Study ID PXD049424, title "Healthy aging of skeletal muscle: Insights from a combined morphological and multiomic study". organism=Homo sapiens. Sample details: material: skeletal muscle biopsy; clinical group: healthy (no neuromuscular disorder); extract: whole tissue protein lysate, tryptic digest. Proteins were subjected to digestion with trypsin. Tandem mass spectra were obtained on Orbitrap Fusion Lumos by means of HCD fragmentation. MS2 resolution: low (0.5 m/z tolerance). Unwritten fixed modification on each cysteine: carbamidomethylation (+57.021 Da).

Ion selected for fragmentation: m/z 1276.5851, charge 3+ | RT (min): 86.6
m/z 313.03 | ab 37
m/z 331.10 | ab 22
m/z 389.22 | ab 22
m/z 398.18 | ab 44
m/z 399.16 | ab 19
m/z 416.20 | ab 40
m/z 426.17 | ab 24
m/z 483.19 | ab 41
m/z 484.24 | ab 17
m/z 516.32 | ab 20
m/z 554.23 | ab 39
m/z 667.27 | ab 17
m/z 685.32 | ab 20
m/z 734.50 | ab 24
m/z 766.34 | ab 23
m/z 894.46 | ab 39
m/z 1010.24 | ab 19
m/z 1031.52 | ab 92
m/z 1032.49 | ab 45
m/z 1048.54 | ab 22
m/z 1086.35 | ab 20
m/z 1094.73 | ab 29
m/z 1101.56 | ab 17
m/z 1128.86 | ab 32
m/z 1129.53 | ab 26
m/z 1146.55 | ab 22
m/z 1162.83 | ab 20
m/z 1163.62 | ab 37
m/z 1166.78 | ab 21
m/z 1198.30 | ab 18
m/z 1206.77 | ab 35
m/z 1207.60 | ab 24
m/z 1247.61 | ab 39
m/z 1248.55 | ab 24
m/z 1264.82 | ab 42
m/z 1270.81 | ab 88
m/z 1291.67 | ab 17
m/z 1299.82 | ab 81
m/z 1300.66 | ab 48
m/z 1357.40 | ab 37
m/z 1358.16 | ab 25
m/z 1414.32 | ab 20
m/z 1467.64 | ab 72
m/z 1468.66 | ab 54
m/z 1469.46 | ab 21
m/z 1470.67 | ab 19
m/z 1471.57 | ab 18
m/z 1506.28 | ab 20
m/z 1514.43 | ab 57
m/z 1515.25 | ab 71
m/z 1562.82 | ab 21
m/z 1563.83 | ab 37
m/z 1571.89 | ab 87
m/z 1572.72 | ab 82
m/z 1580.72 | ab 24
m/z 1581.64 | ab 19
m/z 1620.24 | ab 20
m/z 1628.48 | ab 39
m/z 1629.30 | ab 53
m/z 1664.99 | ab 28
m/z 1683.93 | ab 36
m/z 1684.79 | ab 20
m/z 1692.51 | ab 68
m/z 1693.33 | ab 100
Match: EGSGIGAIDSNLDWSHNFTNMLGYTDHQFTELTR with an M+1 precursor 75%; else EGSGIGAIDSNLDWSHN[Deamidated]FTNMLGYTDHQFTELTR 5%
Identified fragments (top candidate): {"389.22": "y3+", "766.34": "y6+", "894.46": "y7+", "1031.52": "y8+", "516.32": "y8++", "1146.55": "y9+", "1247.61": "y10+", "1467.64": "y12+", "734.50": "y12++", "1580.72": "y13+", "1094.73": "y18++", "1162.83": "y19++", "1206.77": "y20++", "1299.82": "y21++", "1357.40": "y22++", "1514.43": "y25++", "1571.89": "y26++", "1048.54": "y26+++", "1628.48": "y27++", "1692.51": "y29++", "1128.86": "y29+++", "331.10": "b4+", "685.32": "b8+", "1129.53": "y9-NH3+", "313.03": "b4-H2O+", "426.17": "b5-H2O+", "483.19": "b6-H2O+", "554.23": "b7-H2O+", "667.27": "b8-H2O+", "1562.82": "y13-H2O+ or y26-H2O++", "484.24": "b6-H2O+ iso1", "1032.49": "y8+ iso1", "1248.55": "y10+ iso1", "1468.66": "y12+ iso1", "1581.64": "y13+ iso1"}